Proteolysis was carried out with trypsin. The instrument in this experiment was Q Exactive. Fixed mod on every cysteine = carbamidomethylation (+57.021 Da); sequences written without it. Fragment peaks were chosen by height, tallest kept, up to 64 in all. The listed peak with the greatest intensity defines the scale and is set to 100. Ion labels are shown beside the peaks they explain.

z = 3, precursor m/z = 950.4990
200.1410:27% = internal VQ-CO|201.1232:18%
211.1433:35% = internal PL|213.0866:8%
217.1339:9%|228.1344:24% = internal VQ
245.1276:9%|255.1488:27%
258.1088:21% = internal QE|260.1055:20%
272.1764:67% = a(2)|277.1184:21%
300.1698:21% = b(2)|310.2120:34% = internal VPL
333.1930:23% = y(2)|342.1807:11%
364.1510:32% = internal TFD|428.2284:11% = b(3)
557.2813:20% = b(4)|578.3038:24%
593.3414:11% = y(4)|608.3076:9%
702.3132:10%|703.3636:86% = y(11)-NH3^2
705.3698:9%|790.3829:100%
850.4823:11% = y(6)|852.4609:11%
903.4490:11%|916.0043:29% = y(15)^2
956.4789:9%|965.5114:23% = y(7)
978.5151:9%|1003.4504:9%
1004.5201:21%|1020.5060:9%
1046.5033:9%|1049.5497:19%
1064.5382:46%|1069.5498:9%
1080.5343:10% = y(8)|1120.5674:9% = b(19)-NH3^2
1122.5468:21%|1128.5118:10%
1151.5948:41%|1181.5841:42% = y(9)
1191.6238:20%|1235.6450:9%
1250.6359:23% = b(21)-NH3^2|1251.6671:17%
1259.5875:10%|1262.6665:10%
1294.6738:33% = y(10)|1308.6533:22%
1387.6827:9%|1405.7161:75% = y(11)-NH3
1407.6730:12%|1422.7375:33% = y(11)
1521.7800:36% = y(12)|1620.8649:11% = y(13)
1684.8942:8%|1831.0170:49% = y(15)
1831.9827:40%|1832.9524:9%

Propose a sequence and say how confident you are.
1. WLQETFDVPLVVQLTDDEKFLWK: very strong

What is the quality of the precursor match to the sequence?
The mass error is +2.3 ppm, as the calculated m/z is 950.4969.

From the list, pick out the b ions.
b2, b3 and b4.

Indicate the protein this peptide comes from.
Tryptophan--tRNA ligase, cytoplasmic (DPMN_097311, A0A9D4R5M3), residues 121 to 143.